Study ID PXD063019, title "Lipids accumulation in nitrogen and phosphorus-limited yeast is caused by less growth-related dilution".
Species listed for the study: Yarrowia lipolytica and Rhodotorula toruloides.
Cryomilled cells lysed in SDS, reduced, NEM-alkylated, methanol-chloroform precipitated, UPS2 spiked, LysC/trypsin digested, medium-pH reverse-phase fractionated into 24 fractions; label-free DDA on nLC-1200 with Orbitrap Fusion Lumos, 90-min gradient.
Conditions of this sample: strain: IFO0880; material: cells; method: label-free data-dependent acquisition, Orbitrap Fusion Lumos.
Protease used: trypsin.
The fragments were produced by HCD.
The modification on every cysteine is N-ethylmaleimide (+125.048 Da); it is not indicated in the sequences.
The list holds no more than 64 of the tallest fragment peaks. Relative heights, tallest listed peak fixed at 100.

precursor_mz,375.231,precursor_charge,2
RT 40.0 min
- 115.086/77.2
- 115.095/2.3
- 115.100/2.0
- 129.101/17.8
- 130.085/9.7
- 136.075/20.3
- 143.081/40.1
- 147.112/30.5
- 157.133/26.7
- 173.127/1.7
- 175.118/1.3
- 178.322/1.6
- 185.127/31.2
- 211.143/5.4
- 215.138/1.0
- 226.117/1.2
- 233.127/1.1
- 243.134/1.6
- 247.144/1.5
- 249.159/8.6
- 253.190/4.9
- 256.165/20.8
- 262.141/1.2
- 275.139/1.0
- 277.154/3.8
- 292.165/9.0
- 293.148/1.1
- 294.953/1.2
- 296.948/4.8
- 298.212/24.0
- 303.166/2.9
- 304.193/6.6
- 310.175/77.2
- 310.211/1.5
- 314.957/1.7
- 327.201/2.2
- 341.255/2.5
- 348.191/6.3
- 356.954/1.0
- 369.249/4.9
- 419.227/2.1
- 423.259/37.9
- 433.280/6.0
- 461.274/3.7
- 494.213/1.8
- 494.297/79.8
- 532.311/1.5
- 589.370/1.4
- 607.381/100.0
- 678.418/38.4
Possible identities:
- AALALYK | 99%
Modifications: none
Matched intensity: 92%
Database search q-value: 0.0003
Measured neutral mass: 748.447 Da
Fragment annotation: a2+ (115.086), y1-H2O+ (129.101), y1-NH3+ (130.085), imm Y (136.075), b2+ (143.081), y1+ (147.112), internal-AL-CO (157.133), internal-AL (185.127), internal-LY-CO (249.159), b3+ (256.165), internal-LY (277.154), y2-H2O+ (292.165), y2-NH3+ (293.148), internal-LAL (298.212), y5++ (304.193), y2+ (310.175), b4+ (327.201), internal-ALY (348.191), internal-ALAL (369.249), y3+ (423.259), internal-LALY (461.274), y4+ (494.297), y5+ (607.381), y6+ (678.418)